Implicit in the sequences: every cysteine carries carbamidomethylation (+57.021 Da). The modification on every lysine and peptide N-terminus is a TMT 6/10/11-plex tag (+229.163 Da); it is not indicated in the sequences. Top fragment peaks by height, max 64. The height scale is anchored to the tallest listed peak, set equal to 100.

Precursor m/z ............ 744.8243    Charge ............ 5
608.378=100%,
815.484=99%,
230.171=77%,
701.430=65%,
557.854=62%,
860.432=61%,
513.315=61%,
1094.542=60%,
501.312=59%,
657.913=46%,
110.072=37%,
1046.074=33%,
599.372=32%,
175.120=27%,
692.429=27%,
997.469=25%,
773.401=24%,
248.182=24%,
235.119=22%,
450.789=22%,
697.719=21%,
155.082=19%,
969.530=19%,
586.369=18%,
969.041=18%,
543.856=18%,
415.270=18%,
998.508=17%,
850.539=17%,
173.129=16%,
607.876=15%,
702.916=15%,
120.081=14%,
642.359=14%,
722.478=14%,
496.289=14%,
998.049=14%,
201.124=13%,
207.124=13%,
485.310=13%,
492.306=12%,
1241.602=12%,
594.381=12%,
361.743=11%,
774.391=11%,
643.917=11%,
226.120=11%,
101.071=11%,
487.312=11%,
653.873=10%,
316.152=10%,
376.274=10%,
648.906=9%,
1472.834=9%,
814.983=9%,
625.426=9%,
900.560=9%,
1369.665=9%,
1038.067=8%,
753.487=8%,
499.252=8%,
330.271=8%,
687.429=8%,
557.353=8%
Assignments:
y1: 175.120
y4: 513.315
y5: 642.359
y6: 773.401
y7: 860.432
y8++: 499.252
y9: 1094.542
y10: 1241.602
y11: 1369.665
y14++: 969.041
y16++: 1046.074
y16+++: 697.719
b4++: 415.270
b5++: 450.789
b6++: 501.312
b7++: 557.854
b8++: 608.378
b9++: 657.913
b10++: 701.430
b12++: 815.484
y4-NH3: 496.289
b6-H2O++: 492.306
b8-H2O++: 599.372
b9-H2O++: 648.906
b10-H2O++: 692.429
int(PG): 155.082
int(TV-CO): 173.129
int(TV): 201.124
int(PH-CO): 207.124
int(PQ): 226.120
int(PH): 235.119
int(SLD): 316.152
int(GPLK): 625.426
int(PGPLK): 722.478
int(PGPLKQ): 850.539
imm Q: 101.071
imm H: 110.072
imm F: 120.081
tag ion: 230.171
Possible identities:
  AGNKATLTVSLDPGPLKQFPHSMEPQLR | confident, 99%
Modifications: only the fixed ones
Monoisotopic mass: 3719.0801 Da
Matched intensity: 79%
Bond coverage: 18 of 27
Precursor neutral mass: 3719.085 Da

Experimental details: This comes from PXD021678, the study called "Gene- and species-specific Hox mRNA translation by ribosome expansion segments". The sample material stems from Mus musculus. Experimental condition: strain: C3H/10T1/2; material: cell lysate; extract: 4xS1m aptamer RNA pulldown, RNase A eluate. Proteins were digested with trypsin. Fragmentation: HCD; instrument: LTQ Orbitrap Elite.